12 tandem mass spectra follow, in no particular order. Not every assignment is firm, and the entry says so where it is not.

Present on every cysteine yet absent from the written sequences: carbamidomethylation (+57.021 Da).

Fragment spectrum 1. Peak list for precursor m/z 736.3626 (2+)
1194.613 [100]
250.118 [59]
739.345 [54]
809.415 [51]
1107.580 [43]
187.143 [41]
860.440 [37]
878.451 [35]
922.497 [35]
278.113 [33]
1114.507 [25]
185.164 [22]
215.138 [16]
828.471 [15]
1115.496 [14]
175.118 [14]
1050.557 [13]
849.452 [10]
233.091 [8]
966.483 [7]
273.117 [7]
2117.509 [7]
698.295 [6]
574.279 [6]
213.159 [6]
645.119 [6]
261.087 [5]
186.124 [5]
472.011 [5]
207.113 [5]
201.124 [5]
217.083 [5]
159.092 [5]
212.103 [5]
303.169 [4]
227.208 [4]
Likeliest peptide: NYSGGAITTEFGVR, probability 90%
Ions assigned: y1 at 175.118; int IT-CO at 187.143; int IT at 215.138; a2 at 250.118; b2-NH3 at 261.087; int SGGA at 273.117; b2 at 278.113; y7 at 809.415; y8 at 922.497; y10 at 1050.557; y11 at 1107.580; y12 at 1194.613

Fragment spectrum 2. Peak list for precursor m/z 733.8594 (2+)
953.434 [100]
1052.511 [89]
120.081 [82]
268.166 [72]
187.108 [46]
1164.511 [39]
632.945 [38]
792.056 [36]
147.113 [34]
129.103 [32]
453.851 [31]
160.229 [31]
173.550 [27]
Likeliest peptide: VSVEVTNTGNFDGK, probability 90%
Ions assigned: imm. F at 120.081; y1-H2O at 129.103; y1 at 147.113; b2 at 187.108; b3-H2O at 268.166; y9 at 953.434; y10 at 1052.511; y11-NH3 at 1164.511

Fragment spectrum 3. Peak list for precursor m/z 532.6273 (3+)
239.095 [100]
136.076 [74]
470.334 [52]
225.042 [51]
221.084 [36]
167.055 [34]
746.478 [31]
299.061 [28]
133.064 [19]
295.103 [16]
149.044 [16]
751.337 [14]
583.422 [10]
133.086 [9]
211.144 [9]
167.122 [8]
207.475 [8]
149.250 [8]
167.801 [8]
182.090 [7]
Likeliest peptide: TGVDNYTVYLPLLK, probability 90%
Ions assigned: imm. Y at 136.076; y4 at 470.334; y5 at 583.422; y6 at 746.478; b7 at 751.337

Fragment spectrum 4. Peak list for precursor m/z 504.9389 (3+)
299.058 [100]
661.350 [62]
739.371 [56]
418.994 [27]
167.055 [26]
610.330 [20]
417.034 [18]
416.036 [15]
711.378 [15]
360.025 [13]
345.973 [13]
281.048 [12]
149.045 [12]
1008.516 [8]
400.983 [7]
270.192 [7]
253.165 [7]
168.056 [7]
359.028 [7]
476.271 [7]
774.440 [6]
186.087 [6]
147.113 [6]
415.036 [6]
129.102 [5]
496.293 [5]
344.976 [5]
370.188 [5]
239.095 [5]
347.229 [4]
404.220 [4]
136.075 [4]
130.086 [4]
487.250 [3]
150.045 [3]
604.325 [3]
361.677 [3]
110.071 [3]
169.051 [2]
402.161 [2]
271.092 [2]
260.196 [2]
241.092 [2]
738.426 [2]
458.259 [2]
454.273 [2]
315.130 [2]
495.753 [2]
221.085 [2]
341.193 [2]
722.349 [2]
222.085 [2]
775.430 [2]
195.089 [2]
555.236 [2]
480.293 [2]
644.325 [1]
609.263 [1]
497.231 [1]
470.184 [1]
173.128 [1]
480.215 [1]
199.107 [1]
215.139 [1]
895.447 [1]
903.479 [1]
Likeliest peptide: IRPENEIGQESIK, probability 99%
Ions assigned: y1-H2O at 129.102; y1-NH3 at 130.086; y1 at 147.113; b2-NH3 at 253.165; y2 at 260.196; b2 at 270.192; int GQE at 315.130; y3 at 347.229; b6-NH3++ at 361.677; b6++ at 370.188; int GQES at 402.161; y4-H2O at 458.259; int PENE at 470.184; y4 at 476.271; y5 at 604.325; b5 at 610.330; y6-NH3 at 644.325; y6 at 661.350; a6 at 711.378; b6-NH3 at 722.349; b6 at 739.371; y7 at 774.440; y8 at 903.479

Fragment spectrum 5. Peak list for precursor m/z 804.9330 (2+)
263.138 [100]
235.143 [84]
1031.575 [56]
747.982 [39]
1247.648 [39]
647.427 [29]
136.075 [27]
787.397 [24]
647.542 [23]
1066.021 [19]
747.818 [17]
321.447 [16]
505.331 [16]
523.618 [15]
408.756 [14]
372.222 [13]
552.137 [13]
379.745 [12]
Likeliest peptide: VYVSEGTGNITVNKK, probability 90%
Ions assigned: imm. Y at 136.075; a2 at 235.143; b2 at 263.138; y3-NH3 at 372.222; y7++ at 408.756; y10 at 1031.575; y12 at 1247.648

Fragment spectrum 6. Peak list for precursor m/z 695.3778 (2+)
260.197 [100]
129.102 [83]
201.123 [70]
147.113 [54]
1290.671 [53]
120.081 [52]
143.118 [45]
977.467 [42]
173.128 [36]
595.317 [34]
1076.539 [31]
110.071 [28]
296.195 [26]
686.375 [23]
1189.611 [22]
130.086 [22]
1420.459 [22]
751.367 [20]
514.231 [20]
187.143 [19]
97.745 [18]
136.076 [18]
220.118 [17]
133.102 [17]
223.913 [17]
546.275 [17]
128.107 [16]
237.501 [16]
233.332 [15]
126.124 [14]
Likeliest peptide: VTLDDKETLDLK, probability 90%
Ions assigned: y1-H2O at 129.102; y1-NH3 at 130.086; y1 at 147.113; a2 at 173.128; b2 at 201.123; y2 at 260.197; b3-H2O at 296.195; y10++ at 595.317; prec-H2O++ at 686.375; y9 at 1076.539; y10 at 1189.611; y11 at 1290.671

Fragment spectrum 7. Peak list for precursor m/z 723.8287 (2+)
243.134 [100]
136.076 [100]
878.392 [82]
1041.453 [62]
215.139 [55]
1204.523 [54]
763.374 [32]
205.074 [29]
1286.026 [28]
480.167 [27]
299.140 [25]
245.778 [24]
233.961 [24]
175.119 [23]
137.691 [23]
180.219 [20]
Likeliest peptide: LEYYDTSGGTNAR, probability 90%
Ions assigned: imm. Y at 136.076; y1 at 175.119; a2 at 215.139; b2 at 243.134; y8 at 763.374; y9 at 878.392; y10 at 1041.453; y11 at 1204.523

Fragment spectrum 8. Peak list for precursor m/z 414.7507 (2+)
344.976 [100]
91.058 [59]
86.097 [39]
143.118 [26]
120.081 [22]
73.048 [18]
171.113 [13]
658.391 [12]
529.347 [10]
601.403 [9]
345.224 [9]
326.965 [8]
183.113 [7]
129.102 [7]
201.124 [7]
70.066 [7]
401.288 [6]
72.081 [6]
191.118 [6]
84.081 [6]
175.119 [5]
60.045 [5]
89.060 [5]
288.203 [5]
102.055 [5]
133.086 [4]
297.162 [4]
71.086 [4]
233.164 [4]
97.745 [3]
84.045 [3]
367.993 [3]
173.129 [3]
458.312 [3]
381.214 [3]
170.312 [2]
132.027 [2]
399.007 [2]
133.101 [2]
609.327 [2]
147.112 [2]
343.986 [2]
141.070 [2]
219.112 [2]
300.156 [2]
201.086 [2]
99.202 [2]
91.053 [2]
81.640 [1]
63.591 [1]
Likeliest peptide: GLEALGLR, probability 95%
Ions assigned: imm. E-H2O at 84.045; imm. L/I at 86.097; imm. E at 102.055; a2 at 143.118; b2 at 171.113; y1 at 175.119; y2 at 288.203; b3 at 300.156; y3 at 345.224; y4 at 458.312; y5 at 529.347; y6 at 658.391

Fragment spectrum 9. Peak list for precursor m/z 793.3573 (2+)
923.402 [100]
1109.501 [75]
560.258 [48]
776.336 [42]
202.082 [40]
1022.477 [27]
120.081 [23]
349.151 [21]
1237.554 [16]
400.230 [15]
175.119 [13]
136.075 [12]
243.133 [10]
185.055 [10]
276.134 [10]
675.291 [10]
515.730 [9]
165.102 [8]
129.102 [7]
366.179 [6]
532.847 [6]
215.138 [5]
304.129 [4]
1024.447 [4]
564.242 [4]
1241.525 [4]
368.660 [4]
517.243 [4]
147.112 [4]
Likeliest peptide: SNFQSVFTDCPQR, probability 99%
Ions assigned: imm. F at 120.081; y1 at 175.119; b2-NH3 at 185.055; b2 at 202.082; int FQ at 276.134; b3 at 349.151; y3 at 400.230; y4 at 560.258; b5 at 564.242; y5 at 675.291; y6 at 776.336; y7 at 923.402; y8 at 1022.477; y9 at 1109.501; y10 at 1237.554

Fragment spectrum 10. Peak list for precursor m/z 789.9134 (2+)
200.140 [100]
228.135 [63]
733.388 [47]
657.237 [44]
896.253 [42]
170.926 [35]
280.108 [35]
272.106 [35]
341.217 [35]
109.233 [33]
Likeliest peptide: NLIQYVDPM[Oxidation]IGTAK, probability 60%
Ions assigned: a2 at 200.140; b2 at 228.135; b3 at 341.217; y7 at 733.388

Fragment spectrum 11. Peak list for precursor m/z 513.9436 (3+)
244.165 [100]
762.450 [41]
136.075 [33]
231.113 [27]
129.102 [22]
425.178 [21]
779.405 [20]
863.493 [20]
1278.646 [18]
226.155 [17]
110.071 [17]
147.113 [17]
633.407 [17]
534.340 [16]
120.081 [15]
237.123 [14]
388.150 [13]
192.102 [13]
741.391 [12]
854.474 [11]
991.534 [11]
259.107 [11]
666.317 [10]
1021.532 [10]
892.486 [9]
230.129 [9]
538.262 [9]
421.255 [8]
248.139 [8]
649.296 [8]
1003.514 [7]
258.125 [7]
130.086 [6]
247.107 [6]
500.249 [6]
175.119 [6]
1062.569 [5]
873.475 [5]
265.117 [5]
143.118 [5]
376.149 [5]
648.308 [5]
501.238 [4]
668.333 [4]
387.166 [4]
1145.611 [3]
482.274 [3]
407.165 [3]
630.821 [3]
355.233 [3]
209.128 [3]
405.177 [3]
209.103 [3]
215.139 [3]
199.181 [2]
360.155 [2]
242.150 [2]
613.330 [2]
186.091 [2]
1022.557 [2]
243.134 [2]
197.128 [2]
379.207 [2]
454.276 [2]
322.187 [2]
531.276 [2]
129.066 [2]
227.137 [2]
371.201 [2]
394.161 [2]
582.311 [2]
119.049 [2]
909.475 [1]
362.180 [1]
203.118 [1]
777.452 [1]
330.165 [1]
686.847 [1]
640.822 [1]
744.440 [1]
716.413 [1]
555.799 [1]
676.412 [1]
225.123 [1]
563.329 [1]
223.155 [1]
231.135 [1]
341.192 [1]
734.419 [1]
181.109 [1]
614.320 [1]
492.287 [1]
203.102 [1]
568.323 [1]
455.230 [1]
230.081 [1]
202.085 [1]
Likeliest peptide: QFELIQLHATDPK, probability 99%
Ions assigned: imm. H at 110.071; imm. F at 120.081; y1-H2O at 129.102; y1-NH3 at 130.086; y1 at 147.113; y2-H2O at 226.155; y2-NH3 at 227.137; y2 at 244.165; a2 at 248.139; b2-H2O at 258.125; b2-NH3 at 259.107; int LHA at 322.187; int LIQ at 355.233; int QLH at 379.207; b3-H2O at 387.166; b3-NH3 at 388.150; b3 at 405.177; int HATD at 425.178; int IQLH at 492.287; b4-H2O at 500.249; b4-NH3 at 501.238; y5 at 531.276; y10++ at 568.323; b10-H2O++ at 582.311; b5-H2O at 613.330; b5-NH3 at 614.320; y6 at 668.333; b6-H2O at 741.391; b7-H2O at 854.474; y8 at 909.475; b8-H2O at 991.534; y9 at 1022.557; b9-H2O at 1062.569; b11-H2O at 1278.646

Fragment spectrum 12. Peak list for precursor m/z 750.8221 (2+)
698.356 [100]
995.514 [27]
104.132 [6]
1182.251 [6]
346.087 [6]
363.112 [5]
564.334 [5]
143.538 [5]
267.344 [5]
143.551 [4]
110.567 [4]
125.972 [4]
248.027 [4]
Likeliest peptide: DDDCPTVPGPASNR, probability 60%
Ions assigned: b3 at 346.087; y7 at 698.356; y10 at 995.514

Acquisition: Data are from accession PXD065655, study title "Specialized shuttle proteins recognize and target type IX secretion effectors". Sample organism: Flavobacterium johnsoniae. Protease for the digest: trypsin. Mass spectrometer used: Q Exactive Plus. Fragment peaks have been charge-reduced to 1+ wherever their charge could be determined.